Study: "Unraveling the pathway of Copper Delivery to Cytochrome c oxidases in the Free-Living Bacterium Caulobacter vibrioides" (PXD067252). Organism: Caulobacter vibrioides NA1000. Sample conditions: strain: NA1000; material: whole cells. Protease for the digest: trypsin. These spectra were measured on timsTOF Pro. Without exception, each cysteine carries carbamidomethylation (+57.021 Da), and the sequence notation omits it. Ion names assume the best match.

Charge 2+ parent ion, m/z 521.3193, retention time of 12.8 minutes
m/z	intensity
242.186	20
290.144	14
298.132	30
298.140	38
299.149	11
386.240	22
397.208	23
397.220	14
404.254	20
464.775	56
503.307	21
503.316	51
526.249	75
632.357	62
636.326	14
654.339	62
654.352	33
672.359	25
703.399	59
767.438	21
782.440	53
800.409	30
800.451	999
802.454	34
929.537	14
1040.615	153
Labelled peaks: b2 at 242.186, int PAE at 298.140, y3-H2O at 386.240, int PAEV at 397.208, y3 at 404.254, y8++ at 464.775, y4 at 503.316, int PAEVE at 526.249, y5 at 632.357, y6 at 703.399, b7 at 767.438, y7-H2O at 782.440, y7 at 800.451
Peptide: LKPAEVEKK
How sure: 99%
Mods: none
Calculated monoisotopic mass: 1040.6230 Da
Mass error: +1.0 ppm
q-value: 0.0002
Protein: Large ribosomal subunit protein uL13 (rplM, A0A0H3C7X8)
Residues: 8-16
Taxon: Caulobacter vibrioides
Neutral mass: 1040.624 Da
Cleavage: one end was not made by the enzyme